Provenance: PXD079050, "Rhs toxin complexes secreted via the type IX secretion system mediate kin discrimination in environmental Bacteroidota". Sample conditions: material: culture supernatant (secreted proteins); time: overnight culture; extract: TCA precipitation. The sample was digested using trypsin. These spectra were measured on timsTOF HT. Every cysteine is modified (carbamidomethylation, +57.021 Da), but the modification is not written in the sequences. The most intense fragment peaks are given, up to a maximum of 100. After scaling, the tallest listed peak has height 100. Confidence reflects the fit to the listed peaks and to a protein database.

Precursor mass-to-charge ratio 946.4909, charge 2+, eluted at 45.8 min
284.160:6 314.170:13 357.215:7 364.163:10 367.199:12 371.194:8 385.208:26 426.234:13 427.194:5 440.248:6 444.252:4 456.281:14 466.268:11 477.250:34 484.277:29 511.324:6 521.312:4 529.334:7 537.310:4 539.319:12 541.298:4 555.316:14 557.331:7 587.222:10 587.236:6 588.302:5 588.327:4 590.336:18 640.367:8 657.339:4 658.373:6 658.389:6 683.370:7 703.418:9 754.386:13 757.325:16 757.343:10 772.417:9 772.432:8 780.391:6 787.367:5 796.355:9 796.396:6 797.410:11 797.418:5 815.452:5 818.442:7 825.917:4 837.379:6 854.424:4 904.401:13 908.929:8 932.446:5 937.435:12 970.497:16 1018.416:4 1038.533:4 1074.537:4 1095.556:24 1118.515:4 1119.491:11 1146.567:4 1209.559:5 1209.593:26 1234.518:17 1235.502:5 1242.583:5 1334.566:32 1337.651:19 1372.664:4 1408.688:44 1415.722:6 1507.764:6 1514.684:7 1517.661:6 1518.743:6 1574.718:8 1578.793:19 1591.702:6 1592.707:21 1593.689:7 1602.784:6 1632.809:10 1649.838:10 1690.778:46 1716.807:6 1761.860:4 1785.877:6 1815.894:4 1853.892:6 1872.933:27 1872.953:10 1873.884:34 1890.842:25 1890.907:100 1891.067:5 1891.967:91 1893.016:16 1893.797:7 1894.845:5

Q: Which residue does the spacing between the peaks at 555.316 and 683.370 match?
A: The gap comes to 128.054. The residue that fits is glutamine (Q), residue mass 128.059.

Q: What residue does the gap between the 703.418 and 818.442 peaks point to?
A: The difference is 115.024, which corresponds to aspartate (D), residue mass 115.027.

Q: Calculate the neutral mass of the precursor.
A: The m/z less the proton mass (1.00728), all multiplied by 2, is 1890.967 Da.

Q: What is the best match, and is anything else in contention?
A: {"EIAAVAQNGGYDLILCGK": "confident, 99%"}

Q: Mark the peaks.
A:
- b3, 314.17
- a4, 357.22
- y3, 364.16
- b4-18, 367.20
- b4, 385.21
- a5, 456.28
- b5-18, 466.27
- y4, 477.25
- b5, 484.28
- b6-18, 537.31
- b6, 555.32
- y5, 590.34
- b7, 683.37
- y6, 703.42
- y14^2, 754.39
- b8-17, 780.39
- b8, 797.42
- y7, 818.44
- b9, 854.42
- y9, 1038.53
- b11, 1074.54
- y10, 1095.56
- y11, 1209.59
- y12, 1337.65
- y13, 1408.69
- b14, 1415.72
- y14, 1507.76
- y15, 1578.79
- y16-17, 1632.81
- y16, 1649.84
- prec, 1891.97

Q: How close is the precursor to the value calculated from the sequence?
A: The error is +8.6 ppm, given a calculated m/z of 946.4828.

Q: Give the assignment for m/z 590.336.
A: The ion at m/z 590.336 is y5, corresponding to the last 5 residues (ILCGK), charge 1+.

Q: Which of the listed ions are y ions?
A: y3, y4, y5, y6, y7, y9, y10, y11, y12, y13, y14, y15 and y16.

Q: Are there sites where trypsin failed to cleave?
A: Missed sites: 0.